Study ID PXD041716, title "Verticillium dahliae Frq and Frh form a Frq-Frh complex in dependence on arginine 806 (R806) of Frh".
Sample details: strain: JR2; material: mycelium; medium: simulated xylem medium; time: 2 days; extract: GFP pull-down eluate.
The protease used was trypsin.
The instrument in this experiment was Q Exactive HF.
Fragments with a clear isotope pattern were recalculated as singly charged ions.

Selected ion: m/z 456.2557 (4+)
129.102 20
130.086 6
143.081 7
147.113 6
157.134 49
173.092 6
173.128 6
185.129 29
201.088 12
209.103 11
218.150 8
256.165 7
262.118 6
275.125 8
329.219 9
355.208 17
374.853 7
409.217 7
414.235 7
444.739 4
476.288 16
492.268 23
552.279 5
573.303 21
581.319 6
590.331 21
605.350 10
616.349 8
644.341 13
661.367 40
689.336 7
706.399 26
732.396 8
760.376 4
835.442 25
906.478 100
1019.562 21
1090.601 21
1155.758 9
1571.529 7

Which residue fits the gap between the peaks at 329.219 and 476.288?
gap=147.069; residue=phenylalanine (F); residue mass=147.068

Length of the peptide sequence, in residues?
Residues: 17.

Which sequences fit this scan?
1. KVTFNAAAIAETIHHAK	firm, 99%

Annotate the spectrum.
129.102 = y1-H2O; 130.086 = y1-NH3; 143.081 = internal-AA; 147.113 = y1; 157.134 = internal-AI-CO; 173.092 = internal-AE-CO; 185.129 = internal-AI; 201.088 = internal-AE; 209.103 = internal-HA; 218.150 = y2; 256.165 = internal-AAI; 262.118 = internal-FN; 275.125 = internal-HH; 329.219 = b3; 355.208 = y3; 409.217 = y7-H2O^2; 444.739 = y8-H2O^2; 476.288 = b4; 492.268 = y4; 573.303 = b5-NH3; 581.319 = y11^2; 590.331 = b5; 605.350 = y5; 644.341 = b6-NH3; 661.367 = b6; 706.399 = y6; 835.442 = y7; 906.478 = y8; 1019.562 = y9; 1090.601 = y10

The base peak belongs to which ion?
It is y8 at m/z 906.478: the last 8 residues (AETIHHAK), charge 1+.

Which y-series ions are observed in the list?
y1, y2, y3, y4, y5, y6, y7, y8, y9, y10 and y11.